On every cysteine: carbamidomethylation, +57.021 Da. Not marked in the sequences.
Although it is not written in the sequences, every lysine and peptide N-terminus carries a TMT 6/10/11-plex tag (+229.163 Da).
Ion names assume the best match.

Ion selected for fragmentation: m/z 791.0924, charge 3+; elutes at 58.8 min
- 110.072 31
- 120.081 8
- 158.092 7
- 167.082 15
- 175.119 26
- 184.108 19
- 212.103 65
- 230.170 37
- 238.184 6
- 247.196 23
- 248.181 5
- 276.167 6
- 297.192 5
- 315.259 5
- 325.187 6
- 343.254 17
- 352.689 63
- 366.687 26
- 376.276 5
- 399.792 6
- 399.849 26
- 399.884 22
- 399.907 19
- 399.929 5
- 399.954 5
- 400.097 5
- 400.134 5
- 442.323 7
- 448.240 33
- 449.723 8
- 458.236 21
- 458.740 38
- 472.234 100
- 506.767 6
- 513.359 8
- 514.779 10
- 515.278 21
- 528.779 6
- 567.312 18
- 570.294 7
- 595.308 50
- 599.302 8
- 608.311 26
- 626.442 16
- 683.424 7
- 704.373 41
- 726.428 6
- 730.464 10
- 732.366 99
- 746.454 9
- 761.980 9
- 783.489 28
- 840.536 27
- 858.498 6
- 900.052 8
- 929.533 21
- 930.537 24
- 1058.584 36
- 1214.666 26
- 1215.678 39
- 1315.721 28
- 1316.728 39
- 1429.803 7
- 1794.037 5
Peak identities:
* 175.119 = y_1 +R
* 276.167 = y_2 +T
* 858.498 = y_7
* 929.533 = y_8 +A
* 1058.584 = y_9 +E
* 1214.666 = y_11 +GV
* 1315.721 = y_12 +T
* 448.240 = b_1 +W(diox)
* 595.308 = b_2 +F
* 732.366 = b_3 +H
* 366.687 = b_3(2+)
* 472.234 = b_5(2+) +PN
* 528.779 = b_6(2+) +I
* 158.092 = y_1-17
* 570.294 = b_7-18(2+)
* 599.302 = b_8-17(2+)
* 567.312 = a_2
* 704.373 = a_3
* 184.108 = internal PN-28
* 212.103 = internal PN
* 325.187 = internal PNI
* 110.072 = imm H
* 120.081 = imm F
* 230.170 = intact tag
* 930.537 = y_8 13C
* 1215.678 = y_11 13C
* 1316.728 = y_12 13C
Proposed peptide: W(diox)FHPNITGVEAENLLLTR (90%)
PTMs: dioxidation on W1 | Precursor mass error: +0.8 ppm | Bonds covered: 11 of 17 | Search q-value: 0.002 | Species: Rattus norvegicus | Neutral mass: 2370.255 Da | Residues whose order the peaks leave open: P4-N5, G8-V9, E12-L16

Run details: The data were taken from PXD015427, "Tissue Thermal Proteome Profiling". The sample originates from Rattus norvegicus. Protease used: trypsin. The instrument was Q Exactive, and the fragmentation method was HCD.